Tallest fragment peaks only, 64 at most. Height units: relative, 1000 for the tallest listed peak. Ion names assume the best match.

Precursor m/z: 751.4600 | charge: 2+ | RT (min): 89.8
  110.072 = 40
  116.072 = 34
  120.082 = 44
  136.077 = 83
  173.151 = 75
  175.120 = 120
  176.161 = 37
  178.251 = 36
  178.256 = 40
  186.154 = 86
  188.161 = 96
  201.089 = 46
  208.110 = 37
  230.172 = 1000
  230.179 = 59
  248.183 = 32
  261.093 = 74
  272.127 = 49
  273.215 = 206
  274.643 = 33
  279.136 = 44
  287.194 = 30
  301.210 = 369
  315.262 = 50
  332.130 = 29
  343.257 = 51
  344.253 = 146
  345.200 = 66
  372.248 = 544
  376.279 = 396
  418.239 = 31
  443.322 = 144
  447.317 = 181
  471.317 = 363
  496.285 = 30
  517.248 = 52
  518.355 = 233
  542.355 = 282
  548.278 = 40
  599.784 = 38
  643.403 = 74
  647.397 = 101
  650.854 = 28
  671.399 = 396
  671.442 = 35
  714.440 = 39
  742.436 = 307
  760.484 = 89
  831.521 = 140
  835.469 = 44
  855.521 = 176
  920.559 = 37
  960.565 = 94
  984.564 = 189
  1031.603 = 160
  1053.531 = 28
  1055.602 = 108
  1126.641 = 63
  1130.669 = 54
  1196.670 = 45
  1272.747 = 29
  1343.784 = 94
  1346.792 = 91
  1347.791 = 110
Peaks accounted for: 376.279: y1 | 447.317: y2 | 518.355: y3 | 647.397: y4 | 760.484: y5 | 831.521: y6 | 960.565: y7 | 1031.603: y8 | 1130.669: y9 | 301.210: b1 | 372.248: b2 | 471.317: b3 | 542.355: b4 | 671.399: b5 | 742.436: b6 | 855.521: b7 | 984.564: b8 | 1055.602: b9 | 1126.641: b10 | 273.215: a1 | 344.253: a2 | 443.322: a3 | 643.403: a5 | 714.440: a6 | 201.089: internal AQ(+0.98) | 272.127: internal AQ(+0.98)A | 230.172: intact tag
Top hit: (+229.16)-AAVAQ(+0.98)ALEAAK(+229.16)
How sure: 0.99
Next best: none
PTMs: a TMT 6/10/11-plex tag on the N-terminus, deamidation on Q5 and a TMT 6/10/11-plex tag on K11
Theoretical neutral mass: 1500.8917 Da
Error: +9.1 ppm
Cleavages seen: 10 of 10
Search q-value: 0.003
Protein match: Urocanate reductase (Dhaf_4309, B8FUP4)
Taxon: Desulfitobacterium hafniense
Measured neutral mass: 1500.905 Da

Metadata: Organism of origin: Desulfitobacterium hafniense DCB-2. Proteolysis: trypsin. Spectra from Orbitrap Fusion Lumos, fragmentation method HCD.